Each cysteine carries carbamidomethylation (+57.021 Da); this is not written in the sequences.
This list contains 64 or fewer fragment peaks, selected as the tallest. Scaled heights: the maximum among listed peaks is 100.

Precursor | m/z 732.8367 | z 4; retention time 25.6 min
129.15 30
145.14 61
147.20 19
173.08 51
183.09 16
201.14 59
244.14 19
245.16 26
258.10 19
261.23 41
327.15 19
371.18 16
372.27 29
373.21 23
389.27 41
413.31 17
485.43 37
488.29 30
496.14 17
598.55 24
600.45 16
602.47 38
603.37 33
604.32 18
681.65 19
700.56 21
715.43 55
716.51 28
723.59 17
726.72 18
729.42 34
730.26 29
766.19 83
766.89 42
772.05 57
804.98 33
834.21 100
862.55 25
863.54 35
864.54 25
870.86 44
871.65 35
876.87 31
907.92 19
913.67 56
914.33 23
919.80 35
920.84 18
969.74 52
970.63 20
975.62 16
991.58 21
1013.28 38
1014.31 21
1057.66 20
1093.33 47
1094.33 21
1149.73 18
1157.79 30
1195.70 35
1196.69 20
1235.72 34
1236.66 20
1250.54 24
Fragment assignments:
ion	m/z
y21(3+)	834.21
a2	145.14
y19(3+)	772.05
y16(2+) or y8	969.74
b2	173.08
y18(2+)	1093.33
y17(2+)	1013.28
y23(3+)	919.80
y10	1195.70
y18(3+) or b19(3+)	729.42
y20(3+)	804.98
y22(3+)	876.87
y6(2+)	372.27
y10(2+) or b6-H2O	598.55
y21(2+)	1250.54
b9	991.58
y10 13C	1196.69
y12(2+)	726.72
y3	413.31
Peptide: TAEQSVQCSLEDEKKPEPETNDTHR - 99%
Elemental formula: C118H190N36O49S
Share of listed intensity explained: 36%
Backbone bonds with an ion: 12 of 24
Protein: Uncharacterized protein (TGME49_315510, A0A125YVR2)
Protein positions: 125-149
Species: Toxoplasma gondii
Observed mass: 2927.318 Da
Residues the ladder does not order: T1-A2, L10-E13, P16-E19, T20-D22, T23-R25

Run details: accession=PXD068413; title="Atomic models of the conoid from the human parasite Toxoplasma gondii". Sample from Toxoplasma gondii. Enzyme: trypsin. The instrument used was Orbitrap Eclipse. Fragment masses are of low resolution, good to about 0.5 m/z.